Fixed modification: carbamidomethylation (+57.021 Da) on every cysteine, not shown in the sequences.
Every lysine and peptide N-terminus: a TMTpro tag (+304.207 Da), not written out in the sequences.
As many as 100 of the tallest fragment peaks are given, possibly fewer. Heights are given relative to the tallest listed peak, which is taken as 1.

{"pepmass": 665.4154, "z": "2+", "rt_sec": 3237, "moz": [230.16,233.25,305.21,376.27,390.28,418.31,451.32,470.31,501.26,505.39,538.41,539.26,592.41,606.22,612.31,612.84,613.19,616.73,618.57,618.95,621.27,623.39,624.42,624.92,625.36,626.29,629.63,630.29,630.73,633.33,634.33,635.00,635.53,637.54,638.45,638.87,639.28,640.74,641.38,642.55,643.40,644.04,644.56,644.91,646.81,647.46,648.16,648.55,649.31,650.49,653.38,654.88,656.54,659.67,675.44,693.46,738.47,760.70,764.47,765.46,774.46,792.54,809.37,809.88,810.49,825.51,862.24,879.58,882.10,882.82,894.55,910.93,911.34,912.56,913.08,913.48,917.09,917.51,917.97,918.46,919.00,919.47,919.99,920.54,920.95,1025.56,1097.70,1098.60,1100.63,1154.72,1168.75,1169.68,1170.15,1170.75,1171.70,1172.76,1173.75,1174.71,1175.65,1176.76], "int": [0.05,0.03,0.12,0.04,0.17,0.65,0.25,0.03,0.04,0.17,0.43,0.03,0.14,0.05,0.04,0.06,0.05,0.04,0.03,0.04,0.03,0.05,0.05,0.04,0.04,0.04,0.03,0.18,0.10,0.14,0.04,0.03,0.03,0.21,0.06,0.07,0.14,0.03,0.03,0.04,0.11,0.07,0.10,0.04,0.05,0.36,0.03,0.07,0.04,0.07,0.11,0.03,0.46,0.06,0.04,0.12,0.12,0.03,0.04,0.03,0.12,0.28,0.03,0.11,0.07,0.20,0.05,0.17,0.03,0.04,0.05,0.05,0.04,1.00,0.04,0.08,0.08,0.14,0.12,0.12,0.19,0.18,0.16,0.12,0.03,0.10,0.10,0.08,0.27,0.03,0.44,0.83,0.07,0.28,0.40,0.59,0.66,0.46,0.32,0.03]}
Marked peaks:
ion	m/z
y1	451.32
y2	538.41
y3	637.54
y4	738.47
y5	825.51
y6	912.56
b1	418.31
b2	505.39
b3	592.41
b4	693.46
b5	792.54
b6	879.58
y6-H2O	894.55
b4-H2O	675.44
b5-H2O	774.46
a1	390.28
precursor-H2O++	656.54
y2 iso1	539.26
y3 iso1	638.45
Leading candidate: ISSTVSK (firm, 99%)
Error: +0.1 ppm
Matched intensity: 33%
Bond coverage: 6 of 6
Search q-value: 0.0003
Source protein: Ig-like domain repeat protein (KY5_3740, A0A291QB17)
Observed mass: 1328.816 Da
Order not shown by the fragments: none

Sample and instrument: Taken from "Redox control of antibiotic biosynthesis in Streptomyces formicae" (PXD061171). The sample was obtained from Streptomyces formicae. Recorded for this sample: material: whole-cell biomass; medium: SFM agar; time: 5 days growth. Protein digestion was performed with trypsin. Instrument = Orbitrap Eclipse; fragmentation = CID. MS2 resolution: low (0.5 m/z tolerance).